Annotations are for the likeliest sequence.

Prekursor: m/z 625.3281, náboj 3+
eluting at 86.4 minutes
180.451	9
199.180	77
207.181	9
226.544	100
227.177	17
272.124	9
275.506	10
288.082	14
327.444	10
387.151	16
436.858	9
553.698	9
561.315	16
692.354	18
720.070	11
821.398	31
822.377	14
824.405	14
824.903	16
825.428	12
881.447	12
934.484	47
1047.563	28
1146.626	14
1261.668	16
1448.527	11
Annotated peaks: 199.180 is a_2, 227.177 is b_2, 272.124 is int(DGV), 288.082 is int(DDG), 387.151 is int(DDGV), 561.315 is y_5, 692.354 is y_6, 821.398 is y_7, 824.405 is y_15 2+, 824.903 is y_15 2+ isotope, 934.484 is y_8, 1047.563 is y_9, 1146.626 is y_10, 1261.668 is y_11
Best hit: LLDDGVDVLLEMSGNRK, 0.99
Molecular formula: C79H136N22O28S
Precursor error: +0.5 ppm
Taxon: Fervidobacterium gondwanense
Precursor neutral mass: 1872.962 Da
Residues the ladder does not order: D3-V6, S13-K17

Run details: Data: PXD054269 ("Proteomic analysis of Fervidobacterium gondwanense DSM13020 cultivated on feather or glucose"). Species: Fervidobacterium gondwanense DSM 13020. The study asks which enzymes thermophilic Fervidobacterium strains use to degrade feather keratin, comparing cells grown on chicken feather or glucose as sole carbon source. This dataset covers the non-keratinolytic strain F. gondwanense DSM 13020, used as a negative control, with both cellular proteome and exoproteome analysed by label-free shotgun proteomics. Recorded for this sample: strain: DSM 13020; genome: CP126501. The enzyme used for digestion was trypsin. Instrument for these spectra: Orbitrap Exploris 480.